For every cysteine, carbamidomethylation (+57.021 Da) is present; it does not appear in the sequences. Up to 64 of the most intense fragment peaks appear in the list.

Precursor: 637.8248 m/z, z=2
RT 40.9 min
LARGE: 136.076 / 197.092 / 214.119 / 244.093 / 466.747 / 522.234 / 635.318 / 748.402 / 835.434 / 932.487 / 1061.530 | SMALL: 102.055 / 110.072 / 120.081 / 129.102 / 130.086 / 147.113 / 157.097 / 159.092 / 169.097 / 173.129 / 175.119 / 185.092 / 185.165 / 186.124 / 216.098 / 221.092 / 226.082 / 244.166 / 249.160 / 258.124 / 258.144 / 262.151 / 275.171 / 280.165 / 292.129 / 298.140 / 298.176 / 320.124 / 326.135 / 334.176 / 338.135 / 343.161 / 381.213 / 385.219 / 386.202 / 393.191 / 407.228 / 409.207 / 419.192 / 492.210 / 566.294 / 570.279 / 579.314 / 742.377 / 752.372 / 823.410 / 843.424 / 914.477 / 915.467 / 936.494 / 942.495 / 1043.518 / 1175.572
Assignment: VNEPSILEMSR, probability 0.99
Theoretical neutral mass: 1273.6336 Da; Intensity explained: 68%; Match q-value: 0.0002; Protein: Apolipoprotein L1 (APOL1, O14791); Location: 321-331; Neutral mass: 1273.635 Da; Order taken from the database: none
Peak annotations: imm E = 102.06, PS-CO internal = 157.10, y1 = 175.12, PS internal = 185.09, a2 = 186.12, b2-NH3 = 197.09, b2 = 214.12, NE-CO internal = 216.10, NE-H2O internal = 226.08, NE internal = 244.09, y2 = 262.15, PSI-H2O internal = 280.17, PSI internal = 298.18, b3-NH3 = 326.14, b3 = 343.16, y3 = 393.19, y8(2+) = 466.75, y4 = 522.23, y5 = 635.32, y6 = 748.40, y7 = 835.43, y8-H2O = 914.48, y8-NH3 = 915.47, y8 = 932.49, y9-H2O = 1043.52, y9 = 1061.53, y10 = 1175.57
Probably co-isolated: YGLVTYATYPK, 2+, precursor 638.34. Ions: y1 = 147.11, b2 = 221.09, y2 = 244.17, b3 = 334.18, y3 = 407.23, y5 = 579.31, y6 = 742.38, y7 = 843.42, y8 = 942.50

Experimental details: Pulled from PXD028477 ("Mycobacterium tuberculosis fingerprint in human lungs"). The study's record names Homo sapiens and Mycobacterium tuberculosis H37Rv. Sample conditions: material: exhaled breath condensate; extract: total protein, trypsin digest. Protein cleavage by trypsin. Instrument: Q Exactive HF-X.